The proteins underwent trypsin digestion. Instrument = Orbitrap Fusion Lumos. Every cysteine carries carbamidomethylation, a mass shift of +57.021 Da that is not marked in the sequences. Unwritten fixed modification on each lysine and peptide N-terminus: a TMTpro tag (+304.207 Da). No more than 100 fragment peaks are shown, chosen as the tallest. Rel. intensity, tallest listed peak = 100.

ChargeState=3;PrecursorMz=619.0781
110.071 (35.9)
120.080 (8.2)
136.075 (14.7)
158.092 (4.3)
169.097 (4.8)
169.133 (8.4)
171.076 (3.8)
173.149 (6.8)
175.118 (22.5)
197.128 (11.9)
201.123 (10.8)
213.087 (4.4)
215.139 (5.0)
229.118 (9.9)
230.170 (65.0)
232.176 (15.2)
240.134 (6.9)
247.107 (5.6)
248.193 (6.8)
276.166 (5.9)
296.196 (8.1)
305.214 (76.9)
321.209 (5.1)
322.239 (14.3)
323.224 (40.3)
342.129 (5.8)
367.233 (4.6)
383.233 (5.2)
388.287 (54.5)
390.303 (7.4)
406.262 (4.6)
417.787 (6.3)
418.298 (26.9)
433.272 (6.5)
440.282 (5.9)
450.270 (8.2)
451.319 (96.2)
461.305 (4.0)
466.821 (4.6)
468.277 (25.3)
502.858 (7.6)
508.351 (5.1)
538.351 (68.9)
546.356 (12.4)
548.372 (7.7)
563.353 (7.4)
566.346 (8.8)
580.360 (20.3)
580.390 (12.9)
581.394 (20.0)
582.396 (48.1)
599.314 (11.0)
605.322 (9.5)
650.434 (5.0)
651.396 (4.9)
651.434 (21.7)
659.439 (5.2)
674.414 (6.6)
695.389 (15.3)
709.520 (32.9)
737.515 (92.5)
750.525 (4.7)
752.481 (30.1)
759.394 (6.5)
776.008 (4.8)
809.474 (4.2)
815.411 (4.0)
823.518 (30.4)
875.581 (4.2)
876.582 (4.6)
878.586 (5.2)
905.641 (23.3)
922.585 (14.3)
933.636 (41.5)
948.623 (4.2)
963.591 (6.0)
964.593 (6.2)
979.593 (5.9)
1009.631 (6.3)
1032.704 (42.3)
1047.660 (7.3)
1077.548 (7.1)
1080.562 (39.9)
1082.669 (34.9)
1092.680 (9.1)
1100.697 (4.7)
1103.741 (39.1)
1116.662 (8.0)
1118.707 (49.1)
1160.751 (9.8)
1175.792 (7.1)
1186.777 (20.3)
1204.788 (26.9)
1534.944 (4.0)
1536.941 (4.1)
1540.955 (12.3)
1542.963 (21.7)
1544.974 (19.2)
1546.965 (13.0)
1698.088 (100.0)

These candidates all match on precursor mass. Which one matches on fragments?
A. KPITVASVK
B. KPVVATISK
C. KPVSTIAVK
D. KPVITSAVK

The answer is KPVVATISK, option B. The number of matched b and y ions is 4 for A, 14 for B, 6 for C and 6 for D.

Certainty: secure, 99%
Ion assignments:
* 296.196 = int. PVV
* 305.214 = intact tag
* 367.233 = int. PVVA
* 417.787 = b2++
* 451.319 = y1
* 468.277 = int. PVVAT
* 538.351 = y2
* 650.434 = b7-H2O++
* 651.434 = y3
* 659.439 = b7++
* 709.520 = a1
* 737.515 = b1
* 752.481 = y4
* 823.518 = y5
* 905.641 = a3
* 922.585 = y6
* 933.636 = b3
* 1032.704 = b4
* 1100.697 = y8-H2O
* 1103.741 = b5
* 1118.707 = y8
* 1186.777 = b6-H2O
* 1204.788 = b6